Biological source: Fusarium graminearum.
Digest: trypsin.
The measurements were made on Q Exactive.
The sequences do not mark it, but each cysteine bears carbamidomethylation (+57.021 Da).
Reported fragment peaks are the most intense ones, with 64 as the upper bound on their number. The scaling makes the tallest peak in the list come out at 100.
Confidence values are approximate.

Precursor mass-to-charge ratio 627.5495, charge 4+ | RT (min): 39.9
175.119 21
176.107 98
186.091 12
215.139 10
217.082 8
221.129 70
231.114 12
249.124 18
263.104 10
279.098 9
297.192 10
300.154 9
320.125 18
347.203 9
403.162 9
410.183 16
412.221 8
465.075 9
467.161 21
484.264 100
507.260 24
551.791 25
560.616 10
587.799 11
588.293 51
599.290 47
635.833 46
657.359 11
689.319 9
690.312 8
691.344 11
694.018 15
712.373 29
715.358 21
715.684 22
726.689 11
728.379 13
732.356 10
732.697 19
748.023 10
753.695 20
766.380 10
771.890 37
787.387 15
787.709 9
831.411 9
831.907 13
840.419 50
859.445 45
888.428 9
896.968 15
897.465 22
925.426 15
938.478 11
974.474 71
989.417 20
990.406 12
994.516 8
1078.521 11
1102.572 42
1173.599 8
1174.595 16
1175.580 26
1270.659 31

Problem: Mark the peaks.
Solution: 484.264 [y4] | 974.474 [y8] | 221.129 [a2] | 840.419 [y15++] | 599.290 [y5] | 635.833 [y11++] | 859.445 [y7] | 1102.572 [y9] | 771.890 [y14++] | 1270.659 [y11] | 712.373 [y6] | 551.791 [y9++] | 897.465 [y16++ M+1] | 467.161 [internal-DGFM(+15.99)] | 715.358 [y19+++] | 175.119 [y1] | 753.695 [y20+++] | 249.124 [b2] | 320.125 [internal-DGF] | 410.183 [internal-HSGQ] | 896.968 [y16++] | 787.387 [y21+++] | 831.907 [y15-NH3++] | 728.379 [y13++] | 231.114 [b2-H2O] | 691.344 [y12-NH3++] | 297.192 [internal-PAK] | 560.616 [y15+++] | 263.104 [internal-DF] | 831.411 [y15-H2O++] | 403.162 [b4-H2O] | 347.203 [y3] | 300.154 [y5++] | 1173.599 [y10] | 412.221 [internal-PAKD] | 217.082 [internal-TD]

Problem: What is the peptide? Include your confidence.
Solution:
  FTDGFM(+15.99)IHSGQPAKDFIDHATR	secure